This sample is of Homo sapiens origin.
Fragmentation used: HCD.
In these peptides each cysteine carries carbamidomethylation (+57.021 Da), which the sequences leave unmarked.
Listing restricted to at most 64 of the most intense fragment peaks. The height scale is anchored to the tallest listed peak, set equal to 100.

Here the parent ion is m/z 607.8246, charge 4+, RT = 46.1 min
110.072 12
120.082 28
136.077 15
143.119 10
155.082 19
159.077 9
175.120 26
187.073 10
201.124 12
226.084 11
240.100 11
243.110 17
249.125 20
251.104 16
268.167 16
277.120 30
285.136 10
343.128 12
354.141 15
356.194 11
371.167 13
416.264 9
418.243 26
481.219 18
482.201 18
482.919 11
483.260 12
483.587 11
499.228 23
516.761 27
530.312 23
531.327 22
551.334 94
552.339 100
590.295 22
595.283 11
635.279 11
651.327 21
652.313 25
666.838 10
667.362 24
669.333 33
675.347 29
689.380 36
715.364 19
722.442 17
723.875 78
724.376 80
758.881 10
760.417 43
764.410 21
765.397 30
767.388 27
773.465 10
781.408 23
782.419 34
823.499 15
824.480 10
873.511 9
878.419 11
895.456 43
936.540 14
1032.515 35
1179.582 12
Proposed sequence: QQNQIGLLSPGLFHNNHNLQR
ID confidence: confident, 99%
Theoretical neutral mass: 2427.2520 Da
Precursor error: +7.1 ppm
Matched intensity: 62%
Bonds covered: 15 of 20
Protein: Leucine-rich repeat-containing protein 15 (LRRC15, Q8TF66)
Organism: Homo sapiens
Residues whose order the peaks leave open: Q1-N3, I5-G6, G11-L12, L19-Q20
Ion assignments: 110.07 = immonium H; 120.08 = immonium F; 155.08 = internal PG; 175.12 = y1; 201.12 = internal LS; 240.10 = b2-NH3; 243.11 = internal QN; 268.17 = internal PGL; 285.14 = internal FH; 354.14 = b3-NH3; 356.19 = internal NQI; 371.17 = b3; 416.26 = y3; 481.22 = b4-H2O; 482.20 = b4-NH3; 482.92 = y12 3+; 499.23 = b4; 516.76 = y8 2+; 530.31 = y4; 590.30 = y9 2+; 595.28 = b5-NH3; 651.33 = b6-H2O; 652.31 = b6-NH3; 666.84 = y11-NH3 2+; 667.36 = y5; 669.33 = b6; 675.35 = y11 2+; 715.36 = y12-NH3 2+; 723.88 = y12 2+; 724.38 = y12 2+ M+1; 758.88 = y13-NH3 2+; 764.41 = b7-H2O; 765.40 = b7-NH3; 767.39 = y13 2+; 781.41 = y6; 782.42 = b7; 878.42 = y7-NH3; 895.46 = y7; 1032.52 = y8; 1179.58 = y9